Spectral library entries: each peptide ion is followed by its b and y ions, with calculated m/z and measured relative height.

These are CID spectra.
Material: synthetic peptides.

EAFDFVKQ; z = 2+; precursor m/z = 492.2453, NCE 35
m=147.076;h=18 <y1>
m=201.087;h=8 <b2>
m=275.171;h=100 <y2>
m=318.671;h=1 <y5^2>
m=348.155;h=4 <b3>
m=374.240;h=40 <y3>
m=392.205;h=20 <y6^2>
m=419.211;h=2 <b7^2>
m=427.724;h=5 <y7^2>
m=463.182;h=8 <b4>
m=521.308;h=32 <y4>
m=610.251;h=5 <b5>
m=636.335;h=22 <y5>
m=709.319;h=18 <b6>
m=783.404;h=17 <y6>
m=837.414;h=14 <b7>

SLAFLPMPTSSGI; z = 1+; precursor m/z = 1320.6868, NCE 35
m=532.313;h=2 <b5>
m=561.288;h=35 <y6>
m=629.366;h=1 <b6>
m=760.406;h=11 <b7>
m=789.381;h=100 <y8>
m=857.459;h=1 <b8>
m=902.465;h=25 <y9>
m=958.507;h=3 <b9>
m=1045.539;h=4 <b10>
m=1049.534;h=12 <y10>
m=1120.571;h=9 <y11>
m=1132.571;h=13 <b11>
m=1189.592;h=11 <b12>

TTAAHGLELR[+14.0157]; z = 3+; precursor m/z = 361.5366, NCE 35
m=203.103;h=10 <b2>
m=302.219;h=3 <y2>
m=369.716;h=3 <y6^2>
m=405.235;h=4 <y7^2>
m=431.261;h=3 <y3>
m=440.754;h=100 <y8^2>
m=482.236;h=2 <b5>
m=491.277;h=20 <y9^2>
m=601.367;h=2 <y5>